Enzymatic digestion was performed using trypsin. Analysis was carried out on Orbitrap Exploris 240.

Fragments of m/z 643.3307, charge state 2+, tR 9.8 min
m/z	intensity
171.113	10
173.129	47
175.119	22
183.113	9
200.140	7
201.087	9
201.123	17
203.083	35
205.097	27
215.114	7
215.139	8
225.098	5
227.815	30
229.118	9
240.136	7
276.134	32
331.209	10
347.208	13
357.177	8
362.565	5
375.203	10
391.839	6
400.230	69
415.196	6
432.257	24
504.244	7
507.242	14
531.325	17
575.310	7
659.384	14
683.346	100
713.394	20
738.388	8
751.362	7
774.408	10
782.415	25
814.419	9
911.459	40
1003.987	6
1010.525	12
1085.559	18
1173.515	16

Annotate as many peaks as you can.
175.119 (y1 +R) | 400.230 (y3 +PQ) | 683.346 (y6 +PAD) | 782.415 (y7 +V) | 911.459 (y8 +E) | 1010.525 (y9 +V) | 205.097 (b2 +FG) | 276.134 (b3 +A) | 375.203 (b4 +V) | 504.244 (b5 +E) | 347.208 (a4) | 171.113 (internal AV) | 201.123 (internal VE-CO) | 229.118 (internal VE) | 357.177 (internal GAVE)

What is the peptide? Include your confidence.
FGAVEVPADPQR
Match confidence: confident